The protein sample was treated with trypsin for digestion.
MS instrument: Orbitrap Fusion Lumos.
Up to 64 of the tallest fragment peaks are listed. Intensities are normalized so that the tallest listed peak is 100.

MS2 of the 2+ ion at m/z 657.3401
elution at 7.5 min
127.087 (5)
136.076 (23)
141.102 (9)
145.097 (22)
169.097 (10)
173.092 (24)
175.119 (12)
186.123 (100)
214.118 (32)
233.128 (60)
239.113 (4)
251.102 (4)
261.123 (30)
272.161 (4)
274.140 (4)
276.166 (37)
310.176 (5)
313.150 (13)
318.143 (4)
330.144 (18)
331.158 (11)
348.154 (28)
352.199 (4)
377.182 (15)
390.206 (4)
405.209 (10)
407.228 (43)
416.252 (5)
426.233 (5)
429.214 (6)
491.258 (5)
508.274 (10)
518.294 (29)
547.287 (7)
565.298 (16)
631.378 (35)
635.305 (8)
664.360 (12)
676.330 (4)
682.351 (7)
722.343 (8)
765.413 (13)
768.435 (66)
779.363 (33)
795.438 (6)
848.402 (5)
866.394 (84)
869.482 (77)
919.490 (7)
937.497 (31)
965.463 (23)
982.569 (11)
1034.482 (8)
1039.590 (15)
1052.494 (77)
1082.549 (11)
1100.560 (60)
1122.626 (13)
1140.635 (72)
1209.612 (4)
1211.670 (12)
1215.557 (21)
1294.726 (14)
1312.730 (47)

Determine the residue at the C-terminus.
It is lysine (K).

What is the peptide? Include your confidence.
NVYATTVGTPYK (prob. 0.99)

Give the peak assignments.
imm Y = 136.076, a2 = 186.123, b2 = 214.118, internal ATT = 274.140, y2 = 310.176, b3 = 377.182, y3 = 407.228, y4 = 508.274, y5-18 = 547.287, y5 = 565.298, y6 = 664.360, y7 = 765.413, y9-18 = 919.490, y9 = 937.497, y10-18 = 1082.549, y10 = 1100.560

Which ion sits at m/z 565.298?
m/z 565.298 = y5; the last 5 residues (GTPYK), charge 1+.

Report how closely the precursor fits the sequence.
Theory gives m/z 657.3404; the error is then -0.5 ppm.